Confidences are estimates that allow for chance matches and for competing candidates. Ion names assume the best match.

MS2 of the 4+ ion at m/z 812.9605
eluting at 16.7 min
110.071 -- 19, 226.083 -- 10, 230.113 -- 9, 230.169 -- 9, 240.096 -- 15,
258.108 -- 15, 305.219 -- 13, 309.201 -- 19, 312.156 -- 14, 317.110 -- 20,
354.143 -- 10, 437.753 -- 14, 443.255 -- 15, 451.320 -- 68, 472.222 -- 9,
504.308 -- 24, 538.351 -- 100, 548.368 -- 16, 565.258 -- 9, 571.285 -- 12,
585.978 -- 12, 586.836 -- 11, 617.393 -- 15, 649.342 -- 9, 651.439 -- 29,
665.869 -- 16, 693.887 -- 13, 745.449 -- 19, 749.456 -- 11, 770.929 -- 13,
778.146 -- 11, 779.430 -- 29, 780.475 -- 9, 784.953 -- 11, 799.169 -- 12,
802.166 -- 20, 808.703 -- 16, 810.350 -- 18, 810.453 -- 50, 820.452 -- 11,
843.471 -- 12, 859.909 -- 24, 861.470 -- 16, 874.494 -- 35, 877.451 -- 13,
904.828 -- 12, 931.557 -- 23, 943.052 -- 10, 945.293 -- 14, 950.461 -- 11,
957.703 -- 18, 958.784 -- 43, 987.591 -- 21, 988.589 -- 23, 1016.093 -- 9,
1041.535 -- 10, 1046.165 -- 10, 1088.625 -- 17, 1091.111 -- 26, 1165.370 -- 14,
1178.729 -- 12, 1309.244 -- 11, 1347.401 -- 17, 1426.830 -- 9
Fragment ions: 451.320 = y1 +K[TMTpro] | 538.351 = y2 +S | 651.439 = y3 +I | 780.475 = y4 +E | 504.308 = b2 +[TMTpro]-QA | 617.393 = b3 +L | 745.449 = b4 +Q | 874.494 = b5 +E | 987.591 = b6 +L | 1088.625 = b7 +T | 808.703 = p-NH3^4 | 988.589 = b6+i
Sequence: [TMTpro]-QALQELTQNQVVLLDTLEQEISK[TMTpro] (prob. 0.90)
Modifications: a TMTpro tag on the N-terminus and a TMTpro tag on K23
Calculated monoisotopic mass: 3247.8161 Da
Error: -1.0 ppm
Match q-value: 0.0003

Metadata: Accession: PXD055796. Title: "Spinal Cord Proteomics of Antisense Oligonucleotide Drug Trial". The analysed material came from Homo sapiens. The sample was digested using trypsin. Fragmentation: HCD; instrument: Orbitrap Astral.